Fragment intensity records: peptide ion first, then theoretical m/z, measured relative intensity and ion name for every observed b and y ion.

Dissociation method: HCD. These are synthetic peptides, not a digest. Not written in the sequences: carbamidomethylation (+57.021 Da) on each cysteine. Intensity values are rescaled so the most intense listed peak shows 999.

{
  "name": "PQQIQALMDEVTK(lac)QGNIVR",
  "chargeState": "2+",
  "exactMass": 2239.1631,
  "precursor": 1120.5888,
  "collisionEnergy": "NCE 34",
  "m_z": [175.119,226.119,274.187,354.177,387.271,467.261,501.314,558.336,595.320,666.357,686.394,779.441,886.510,987.558,1025.508,1086.627,1215.669,1330.696,1461.737,1574.821,1645.858,1773.916,1887.000],
  "int": [195,613,45,999,31,300,29,175,98,149,133,52,111,301,34,162,340,438,618,534,446,346,122],
  "assignment": ["y1","b2","y2","b3","y3","b4","y4","y5","b5","b6","y6","b7","y7","y8","b9","y9","y10","y11","y12","y13","y14","y15","y16"]
}

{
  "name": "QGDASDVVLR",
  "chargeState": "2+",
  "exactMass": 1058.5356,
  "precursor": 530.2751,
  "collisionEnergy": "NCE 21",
  "m_z": [175.119,186.087,288.203,301.114,372.151,387.271,437.735,459.183,486.340,574.210,601.367,673.279,688.399,759.436,772.347,885.431],
  "int": [230,30,360,160,160,470,30,30,230,20,529,20,999,270,20,20],
  "assignment": ["y1","b2","y2","b3","b4","y3","y8^2+","b5","y4","b6","y5","b7","y6","y7","b8","b9"]
}

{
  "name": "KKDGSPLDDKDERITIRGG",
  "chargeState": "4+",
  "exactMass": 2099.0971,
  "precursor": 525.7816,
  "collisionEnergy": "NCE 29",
  "m_z": [129.102,257.197,289.162,307.169,363.711,372.224,382.219,386.743,420.562,421.224,451.264,458.904,478.738,495.583,503.294,508.778,516.278,528.950,542.785,557.960,572.825,576.967,600.299,613.330,615.310,630.339,658.008,687.852,726.414,744.394,792.921,841.441,864.947,922.461,956.468],
  "int": [270,40,20,100,60,20,70,50,340,110,999,40,20,20,20,120,80,250,10,30,140,70,320,20,280,180,450,579,20,120,130,80,30,40,20],
  "assignment": ["b2^2+","b2","y3","b6^2+","b7^2+","b3","y10^3+","y7^2+","y11^3+","b8^2+","y8^2+","y12^3+","b9^2+","b13^3+","y5","y9^2+","b5","y14^3+","b10^2+","y15^3+","y10^2+","y16^3+","b11^2+","b6","y17^3+","y11^2+","y18^3+","y12^2+","b7","y13^2+","y14^2+","b8","y16^2+","y17^2+","b9"]
}

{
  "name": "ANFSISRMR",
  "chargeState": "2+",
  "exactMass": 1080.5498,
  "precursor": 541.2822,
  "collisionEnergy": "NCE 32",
  "m_z": [175.119,186.087,306.159,333.156,375.208,388.706,420.188,448.742,462.261,505.764,533.272,549.293,662.377,749.409,776.405,896.477,907.445],
  "int": [919,999,140,180,140,60,80,450,70,440,500,220,130,270,270,180,180],
  "assignment": ["y1","b2","y2","b3","y6^2+","b7^2+","b4","y7^2+","y3","y8^2+","b5","y4","y5","y6","b7","y7","b8"]
}